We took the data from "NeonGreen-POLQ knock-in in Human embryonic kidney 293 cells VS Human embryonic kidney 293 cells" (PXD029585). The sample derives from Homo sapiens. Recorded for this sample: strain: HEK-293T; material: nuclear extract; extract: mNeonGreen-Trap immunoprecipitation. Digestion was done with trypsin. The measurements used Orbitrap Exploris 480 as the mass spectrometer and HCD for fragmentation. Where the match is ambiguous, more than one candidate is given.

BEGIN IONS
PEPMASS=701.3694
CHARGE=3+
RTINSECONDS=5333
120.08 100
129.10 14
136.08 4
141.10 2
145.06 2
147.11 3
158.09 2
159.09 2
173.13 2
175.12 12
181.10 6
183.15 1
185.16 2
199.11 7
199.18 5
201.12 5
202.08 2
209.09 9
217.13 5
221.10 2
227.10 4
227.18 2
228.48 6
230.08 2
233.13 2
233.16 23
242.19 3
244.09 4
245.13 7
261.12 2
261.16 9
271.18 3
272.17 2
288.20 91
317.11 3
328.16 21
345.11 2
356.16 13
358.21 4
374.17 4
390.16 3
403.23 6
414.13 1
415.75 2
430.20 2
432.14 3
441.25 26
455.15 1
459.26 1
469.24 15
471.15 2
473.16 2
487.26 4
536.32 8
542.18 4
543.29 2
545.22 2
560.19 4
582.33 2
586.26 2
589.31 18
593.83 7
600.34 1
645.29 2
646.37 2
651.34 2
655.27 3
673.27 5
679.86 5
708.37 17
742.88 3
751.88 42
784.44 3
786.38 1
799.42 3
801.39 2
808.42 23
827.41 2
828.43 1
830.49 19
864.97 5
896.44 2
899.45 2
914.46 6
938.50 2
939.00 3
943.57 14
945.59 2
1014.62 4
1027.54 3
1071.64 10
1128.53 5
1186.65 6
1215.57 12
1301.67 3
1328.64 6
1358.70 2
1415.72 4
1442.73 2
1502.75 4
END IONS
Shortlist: {"EPFLLSGGDDGALKIWDLR": "near certain"}
Modifications: none
Matched intensity: 75%
Backbone bonds with an ion: 16 of 18
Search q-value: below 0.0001
Organism: Homo sapiens
Peak labels:
imm F: 120.08
y2: 288.20
y14^2: 751.88
y15^2: 808.42
FL-28 internal: 233.16
y6: 830.49
y4: 589.31
y13^2: 708.37
b4-18: 469.24
y7: 943.57
b3-18: 356.16
y1: 175.12
y9: 1071.64
FL internal: 261.16
b2-18: 209.09
y9^2: 536.32
a2: 199.11
y10^2: 593.83
PF internal: 245.13
y3: 403.23
y10: 1186.65
y12^2: 679.86
LL-28 internal: 199.18
PF-28 internal: 217.13
LS internal: 201.12
y16^2: 864.97
y14: 1502.75
PFL internal: 358.21
DGA internal: 244.09
y13: 1415.72
y8: 1014.62
b4: 487.26
b3: 374.17
b2: 227.10
y14-18^2: 742.88
SGGD internal: 317.11
y15-18^2: 799.42
y17^2 13C: 939.00
y2-17: 271.18
LK internal: 242.19
LL internal: 227.18
imm W: 159.09
GGDD internal: 345.11
y11^2: 651.34
LS-28 internal: 173.13
y12: 1358.70
b5-18: 582.33
KIWD internal: 543.29
SG internal: 145.06
y6^2: 415.75
y1-17: 158.09
y17^2: 938.50
SGG internal: 202.08
GGD internal: 230.08
b5: 600.34
a4: 459.26